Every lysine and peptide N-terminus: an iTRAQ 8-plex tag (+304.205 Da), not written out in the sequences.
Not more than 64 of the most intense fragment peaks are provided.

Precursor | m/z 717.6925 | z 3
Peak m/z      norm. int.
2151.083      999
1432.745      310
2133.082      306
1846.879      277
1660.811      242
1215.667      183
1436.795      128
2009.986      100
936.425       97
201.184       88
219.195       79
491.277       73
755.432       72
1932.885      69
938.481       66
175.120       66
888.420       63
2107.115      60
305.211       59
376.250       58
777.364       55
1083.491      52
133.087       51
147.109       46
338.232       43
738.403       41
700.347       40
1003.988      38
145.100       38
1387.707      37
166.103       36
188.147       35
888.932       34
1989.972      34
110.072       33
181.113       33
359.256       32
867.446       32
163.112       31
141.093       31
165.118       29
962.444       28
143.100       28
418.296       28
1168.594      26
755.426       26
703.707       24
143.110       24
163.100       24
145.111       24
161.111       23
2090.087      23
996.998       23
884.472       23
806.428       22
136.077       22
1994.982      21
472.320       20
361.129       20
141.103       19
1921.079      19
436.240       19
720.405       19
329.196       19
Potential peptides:
1. ADSGEGDFLAEGGGVRGPR (99%)
Error: -4.8 ppm
Explained intensity: 45%
Bond coverage: 9 of 18
From protein: Fibrinogen alpha chain (FGA, P02671)
Position in protein: 20-38
Species: Homo sapiens
Observed mass: 2150.056 Da
Explained peaks: p = 2151.083; y17 = 1660.811; y12 = 1215.667; b7 = 936.425; b2 = 491.277; y10-NH3 = 938.481; y1 = 175.120; y18++ = 888.420; cleaved tag = 305.211; b1 = 376.250; b8 = 1083.491; y8-NH3 = 738.403; y14 = 1387.707; y9-NH3 = 867.446; y8 = 755.426; y9 = 884.472; y3 = 329.196

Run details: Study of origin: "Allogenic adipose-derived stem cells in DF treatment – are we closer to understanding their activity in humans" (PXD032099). The analysed material came from Homo sapiens. Conditions of this sample: material: wound scraping; clinical group: neuropathic diabetic foot ulcer. Cleavage enzyme: trypsin. What were the spectra measured on? Q Exactive. The peak lists were processed by MaxQuant, which moves fragments of known charge to their 1+ m/z.